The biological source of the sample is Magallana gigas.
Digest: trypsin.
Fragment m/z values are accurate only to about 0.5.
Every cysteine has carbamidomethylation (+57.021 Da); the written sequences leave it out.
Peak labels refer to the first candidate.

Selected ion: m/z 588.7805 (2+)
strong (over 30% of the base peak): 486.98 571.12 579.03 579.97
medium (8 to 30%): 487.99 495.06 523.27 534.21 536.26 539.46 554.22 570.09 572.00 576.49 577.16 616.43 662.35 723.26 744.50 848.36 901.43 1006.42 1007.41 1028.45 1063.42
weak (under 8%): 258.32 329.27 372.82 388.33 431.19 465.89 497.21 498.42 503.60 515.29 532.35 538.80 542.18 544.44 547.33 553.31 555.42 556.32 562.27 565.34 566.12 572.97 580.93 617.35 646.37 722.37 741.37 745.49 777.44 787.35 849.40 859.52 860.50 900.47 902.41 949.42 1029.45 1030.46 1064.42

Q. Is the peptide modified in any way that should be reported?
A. No, none.

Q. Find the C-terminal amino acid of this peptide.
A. Lysine [K].

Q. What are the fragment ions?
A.
b4: 329.27
b5-H2O: 497.21
b5: 515.29
y9-H2O 2+: 523.27
y9 2+: 532.35
y4: 534.21
p-H2O 2+: 579.97
y5: 662.35
y6: 848.36
y6 isotope: 849.40
b8: 901.43
y7: 949.42
y8: 1006.42
y8 isotope: 1007.41
b9: 1030.46
y9: 1063.42
y9 isotope: 1064.42

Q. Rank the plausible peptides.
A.
1) IGGTWQEEEK [99%]

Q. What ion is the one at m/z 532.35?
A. You are looking at y9 2+ at m/z 532.35, which corresponds to the last 9 residues (GGTWQEEEK), charge 2+.

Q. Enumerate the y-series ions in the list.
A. y4, y5, y6, y7, y8 and y9.